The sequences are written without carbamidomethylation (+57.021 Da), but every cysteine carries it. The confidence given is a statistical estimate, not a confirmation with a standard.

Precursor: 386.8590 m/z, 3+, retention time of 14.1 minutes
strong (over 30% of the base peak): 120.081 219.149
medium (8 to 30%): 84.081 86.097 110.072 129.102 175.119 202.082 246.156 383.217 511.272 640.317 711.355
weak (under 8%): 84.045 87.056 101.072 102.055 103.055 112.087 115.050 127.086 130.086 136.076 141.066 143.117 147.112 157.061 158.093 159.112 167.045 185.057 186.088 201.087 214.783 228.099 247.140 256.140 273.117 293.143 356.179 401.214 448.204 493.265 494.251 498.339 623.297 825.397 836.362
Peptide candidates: {"FVSNAEQHAR": "99%"}
PTMs: none | Theoretical neutral mass: 1157.5578 Da | Precursor error: -2.2 ppm | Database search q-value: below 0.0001 | From protein: Uncharacterized protein (DPMN_026087, A0A9D4LSK1) | Position in protein: 10-19 | Protein's organism: Dreissena polymorpha | Residues whose order the peaks leave open: F1-V2
Labelled peaks:
E-H2O immonium 84.045
N immonium 87.056
Q immonium 101.072
E immonium 102.055
H immonium 110.072
R-NH3 immonium 112.087
F immonium 120.081
y1-NH3 158.093
y1 175.119
int. NA 186.088
int. AE 201.087
int. SN 202.082
a2 219.149
y2 246.156
b2 247.140
y4 2+ 256.140
int. SNA 273.117
y6 2+ 356.179
y3 383.217
b8-H2O 2+ 448.204
y4-H2O 493.265
y4-NH3 494.251
y4 511.272
y5-NH3 623.297
y5 640.317
y6 711.355
y7 825.397

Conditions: The sample derives from Dreissena polymorpha. Digestion of the proteins employed trypsin. Which instrument? Q Exactive.